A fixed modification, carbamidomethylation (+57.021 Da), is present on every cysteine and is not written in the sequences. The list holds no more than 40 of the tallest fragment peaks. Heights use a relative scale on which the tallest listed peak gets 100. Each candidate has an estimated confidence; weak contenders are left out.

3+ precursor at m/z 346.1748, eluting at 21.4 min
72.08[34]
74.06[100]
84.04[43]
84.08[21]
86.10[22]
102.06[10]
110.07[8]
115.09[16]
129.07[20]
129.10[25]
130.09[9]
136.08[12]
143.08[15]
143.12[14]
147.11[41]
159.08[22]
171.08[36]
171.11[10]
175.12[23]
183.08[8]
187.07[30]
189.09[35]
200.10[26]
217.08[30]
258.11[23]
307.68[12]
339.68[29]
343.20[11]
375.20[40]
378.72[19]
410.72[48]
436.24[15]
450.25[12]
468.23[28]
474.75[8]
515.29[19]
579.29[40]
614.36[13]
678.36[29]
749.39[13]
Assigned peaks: 72.08 imm. V, 74.06 a1, 84.04 imm. E-H2O, 84.08 imm. K-NH3, 102.06 imm. E, 115.09 AA-CO internal, 143.08 AA internal, 143.12 AV-CO internal, 159.08 DA-CO internal, 171.11 AV internal, 175.12 y1, 187.07 DA internal, 189.09 a2, 217.08 b2, 258.11 DAA internal, 307.68 y5-CH4SO++, 339.68 y5++, 343.20 y6-CH4SO++, 375.20 y6++, 378.72 y7-CH4SO++, 410.72 y7++, 436.24 y8-CH4SO++, 450.25 y3, 468.23 y8++, 515.29 y4-CH4SO, 579.29 y4, 614.36 y5-CH4SO, 678.36 y5, 749.39 y6
Proposed peptide: TDAAVEM[Oxidation]KR
Probability correct: 99%
Elemental formula: C41H73N13O16S
Precursor mass error: +0.7 ppm
Bond coverage: 7 of 8
From protein: Drebrin (DBN1, Q16643)
Precursor neutral mass: 1035.503 Da

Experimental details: Sample from Homo sapiens. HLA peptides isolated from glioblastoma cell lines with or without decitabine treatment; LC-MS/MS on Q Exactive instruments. The sample: material: glioblastoma cell line cells. Which fragmentation method? HCD.